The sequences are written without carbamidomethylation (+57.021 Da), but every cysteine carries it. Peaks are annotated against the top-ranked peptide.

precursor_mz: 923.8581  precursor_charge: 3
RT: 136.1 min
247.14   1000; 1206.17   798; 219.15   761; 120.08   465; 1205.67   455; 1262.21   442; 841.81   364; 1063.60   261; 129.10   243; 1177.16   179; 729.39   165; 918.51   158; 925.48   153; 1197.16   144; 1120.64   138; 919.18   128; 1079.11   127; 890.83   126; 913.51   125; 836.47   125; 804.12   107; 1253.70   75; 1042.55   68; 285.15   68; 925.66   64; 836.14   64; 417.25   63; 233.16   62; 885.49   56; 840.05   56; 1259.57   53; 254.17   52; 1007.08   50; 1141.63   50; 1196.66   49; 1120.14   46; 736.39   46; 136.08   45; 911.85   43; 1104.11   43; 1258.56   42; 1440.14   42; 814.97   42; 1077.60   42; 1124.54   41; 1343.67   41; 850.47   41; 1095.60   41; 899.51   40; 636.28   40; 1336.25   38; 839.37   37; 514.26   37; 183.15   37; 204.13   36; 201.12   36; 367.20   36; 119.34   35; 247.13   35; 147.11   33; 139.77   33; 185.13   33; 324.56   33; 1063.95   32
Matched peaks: 147.11 (y1 +K), 204.13 (y2 +G), 367.20 (y3 +Y), 729.39 (y6 +FSK), 913.51 (y8 +AI), 1042.55 (y9 +E), 1141.63 (y10 +V), 1343.67 (y12 +SD), 736.39 (y13^2+ +K), 899.51 (y16^2+ +VVK), 1063.60 (y19^2+ +NTL), 1120.14 (y20^2+ +L), 1177.16 (y21^2+ +N), 1205.67 (y22^2+ +G), 804.12 (y22^3+), 1262.21 (y23^2+ +I), 841.81 (y23^3+), 890.83 (y24^3+ +F), 247.14 (b2 +VF), 417.25 (b4 +IG), 814.97 (b15^2+), 129.10 (y1-18), 1196.66 (y22-18^2+), 1197.16 (y22-17^2+), 1253.70 (y23-17^2+), 514.26 (b5-17), 219.15 (a2), 185.13 (int AI), 285.15 (int IGN), 120.08 (Imm-F), 136.08 (Imm-Y), 1206.17 (y22^2+ isotope)
Candidate peptides:
1. VFIGNLNTLVVKKSDVEAIFSKYGK | almost certain, 99%
Modified residues: none | Molecular formula: C129H209N31O36 | Calculated monoisotopic mass: 2768.5477 Da | Mass error: +1.7 ppm | Share of listed intensity explained: 77% | Measured neutral mass: 2768.552 Da | Residues the ladder does not order: N7-L9, V10-K12, S14-D15, A18-I19, F20-K22

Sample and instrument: The sample was sourced from Homo sapiens. Recorded for this sample: strain: K562; material: nuclear fraction; extract: total protein; method: nanoLC-MS/MS Q Exactive Plus, data-dependent; fraction: unfractionated. Digested with trypsin. The experiment used HCD for fragmentation.